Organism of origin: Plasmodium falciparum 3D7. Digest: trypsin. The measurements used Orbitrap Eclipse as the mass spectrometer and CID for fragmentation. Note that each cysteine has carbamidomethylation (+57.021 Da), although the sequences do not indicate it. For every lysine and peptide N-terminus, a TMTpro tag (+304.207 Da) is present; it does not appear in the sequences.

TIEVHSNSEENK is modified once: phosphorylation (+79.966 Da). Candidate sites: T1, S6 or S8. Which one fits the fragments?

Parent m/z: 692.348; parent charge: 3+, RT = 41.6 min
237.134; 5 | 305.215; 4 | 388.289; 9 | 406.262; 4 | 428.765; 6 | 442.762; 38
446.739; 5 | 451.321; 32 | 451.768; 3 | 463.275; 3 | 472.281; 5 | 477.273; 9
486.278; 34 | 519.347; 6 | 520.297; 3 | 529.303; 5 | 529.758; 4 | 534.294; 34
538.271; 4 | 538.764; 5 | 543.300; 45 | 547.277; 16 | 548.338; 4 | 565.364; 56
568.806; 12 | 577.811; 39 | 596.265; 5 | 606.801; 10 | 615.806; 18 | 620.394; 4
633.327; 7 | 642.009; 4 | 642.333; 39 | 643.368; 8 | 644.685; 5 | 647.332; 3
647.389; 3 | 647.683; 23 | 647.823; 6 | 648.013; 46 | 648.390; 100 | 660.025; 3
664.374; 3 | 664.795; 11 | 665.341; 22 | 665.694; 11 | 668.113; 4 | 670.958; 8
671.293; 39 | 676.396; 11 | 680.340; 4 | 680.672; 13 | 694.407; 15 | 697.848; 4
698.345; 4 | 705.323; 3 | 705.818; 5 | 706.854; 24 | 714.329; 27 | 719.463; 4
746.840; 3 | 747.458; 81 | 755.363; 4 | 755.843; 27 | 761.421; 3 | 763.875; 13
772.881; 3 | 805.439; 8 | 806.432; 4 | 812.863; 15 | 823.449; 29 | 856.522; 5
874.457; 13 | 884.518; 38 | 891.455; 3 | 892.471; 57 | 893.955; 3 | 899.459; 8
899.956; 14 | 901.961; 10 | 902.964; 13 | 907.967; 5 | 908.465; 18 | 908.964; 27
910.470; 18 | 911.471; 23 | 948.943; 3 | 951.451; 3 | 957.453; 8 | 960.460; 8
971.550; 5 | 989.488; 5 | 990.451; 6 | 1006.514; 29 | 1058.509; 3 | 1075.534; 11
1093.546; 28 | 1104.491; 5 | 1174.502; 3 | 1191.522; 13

S8 bears the modification, and the peptide is TIEVHSNS[Phospho]EENK. Placement on S8 fits b_6++ at 486.278, b_7++ at 543.300 and y_5 at 990.451; placement on S6 does not. b_7++ at 543.300, b_3 at 648.390 and b_4 at 747.458 can be matched with the modification on S8, but not with it on T1.

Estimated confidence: 0.99
Peak annotations: {"internal VH": 237.134, "intact tag": 305.215, "b_1": 406.262, "b_5++": 442.762, "y_5-H3PO4++": 446.739, "y_1": 451.321, "b_6-H2O++": 477.273, "b_6++": 486.278, "b_2": 519.347, "b_7-H2O++": 534.294, "b_7++": 543.300, "y_7-H3PO4++": 547.277, "y_2-NH3": 548.338, "y_2": 565.364, "b_8-H3PO4++": 577.811, "y_7++": 596.265, "y_8-H3PO4++": 615.806, "a_3": 620.394, "b_9-H3PO4++": 642.333, "b_3": 648.390, "y_8++": 664.795, "y_9-H3PO4++": 665.341, "y_3-H2O": 676.396, "y_3": 694.407, "y_9-H2O++": 705.323, "y_9-NH3++": 705.818, "b_10-H3PO4++": 706.854, "y_9++": 714.329, "a_4": 719.463, "b_10-H2O++": 746.840, "b_4": 747.458, "b_10++": 755.843, "b_11-H3PO4++": 763.875, "y_4-H2O": 805.439, "b_11++": 812.863, "y_4": 823.449, "a_5": 856.522, "b_5": 884.518, "y_5-H3PO4": 892.471, "b_6": 971.550, "y_5": 990.451, "y_6-H3PO4": 1006.514, "y_7-H3PO4": 1093.546, "y_6": 1104.491, "y_7-NH3": 1174.502, "y_7": 1191.522}